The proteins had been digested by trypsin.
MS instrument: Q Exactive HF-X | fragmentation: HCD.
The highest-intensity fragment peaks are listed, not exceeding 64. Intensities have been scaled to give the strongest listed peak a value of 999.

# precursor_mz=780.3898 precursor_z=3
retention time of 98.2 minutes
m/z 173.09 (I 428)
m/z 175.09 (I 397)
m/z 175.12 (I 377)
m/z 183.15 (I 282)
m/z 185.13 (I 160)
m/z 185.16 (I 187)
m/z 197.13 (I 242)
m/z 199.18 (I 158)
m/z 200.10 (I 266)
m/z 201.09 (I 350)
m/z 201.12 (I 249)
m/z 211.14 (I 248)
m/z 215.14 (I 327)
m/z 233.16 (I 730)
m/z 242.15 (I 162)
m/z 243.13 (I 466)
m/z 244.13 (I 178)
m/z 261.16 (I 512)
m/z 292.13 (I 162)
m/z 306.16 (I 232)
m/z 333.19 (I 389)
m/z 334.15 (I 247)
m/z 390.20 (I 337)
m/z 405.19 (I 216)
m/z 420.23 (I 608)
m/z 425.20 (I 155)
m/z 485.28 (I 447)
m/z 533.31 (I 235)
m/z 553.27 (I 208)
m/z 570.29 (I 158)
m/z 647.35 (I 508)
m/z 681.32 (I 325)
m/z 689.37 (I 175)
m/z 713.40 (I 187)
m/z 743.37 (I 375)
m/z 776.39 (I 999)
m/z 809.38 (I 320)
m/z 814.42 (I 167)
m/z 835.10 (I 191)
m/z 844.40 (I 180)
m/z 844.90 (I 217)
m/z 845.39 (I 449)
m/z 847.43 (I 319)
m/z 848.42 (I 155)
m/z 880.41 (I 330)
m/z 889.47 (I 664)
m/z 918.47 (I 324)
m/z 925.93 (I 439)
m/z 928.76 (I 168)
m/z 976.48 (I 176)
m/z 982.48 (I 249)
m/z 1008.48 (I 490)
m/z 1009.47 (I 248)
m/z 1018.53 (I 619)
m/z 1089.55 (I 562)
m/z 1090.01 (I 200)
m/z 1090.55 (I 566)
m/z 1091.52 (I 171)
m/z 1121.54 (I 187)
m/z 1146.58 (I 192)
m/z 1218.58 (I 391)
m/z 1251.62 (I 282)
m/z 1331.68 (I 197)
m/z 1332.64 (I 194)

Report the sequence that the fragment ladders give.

The precursor sits at m/z 780.3898 with charge 3+, so the neutral mass is 2338.148 Da.

From the C-terminus, the y series, with water plus one proton (19.018) as its origin:
y2 333.19: +314.17 = a gap that could be K + W
y3 420.23: +87.04 = S
y4 533.31: +113.08 = L/I
y5 647.35: +114.04 = N
y6 776.39: +129.04 = E
y7 889.47: +113.08 = L/I
y8 1018.53: +129.06 = E
y9 1089.55: +71.02 = A
y10 1218.58: +129.03 = E
y11 1331.68: +113.10 = L/I
From: last y ion; to: whole peptide (MH+); difference: 1007.47 = unidentified residues

b series, N-terminal residue first, counted from a proton (1.007):
b2 261.16: +260.15 = a gap that could be F + L/I
b3 390.20: +129.04 = E
b4 553.27: +163.07 = Y
b5 681.32: +128.05 = Q
b6 809.38: +128.06 = Q
b7 880.41: +71.03 = A
b8 1008.48: +128.07 = Q

Result: (260.15 Da)EYQQAQLEAELENLS(314.17 Da), incomplete where a mass is shown. Mass does not tell L from I, so L stands for either.

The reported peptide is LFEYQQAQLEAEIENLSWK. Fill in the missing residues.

LF weighs 260.152, for the gap of 260.15.
WK weighs 314.174, for the gap of 314.17.
Total: 2338.148 Da calculated, 2338.148 Da from the precursor.

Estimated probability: 99%
Peak labels:
ion	m/z
int EA-CO	173.09
int QA	200.10
int EA	201.09
int LS	201.12
int LE-CO	215.14
a2	233.16
int QL	242.15
int LE	243.13
b2	261.16
int YQ	292.13
y2	333.19
b3	390.20
y3	420.23
y4	533.31
b4	553.27
y5	647.35
b5	681.32
y6	776.39
b6	809.38
b7	880.41
y7	889.47
b8	1008.48
y8	1018.53
y9	1089.55
y9+i	1090.55
b9	1121.54
y10	1218.58
y11	1331.68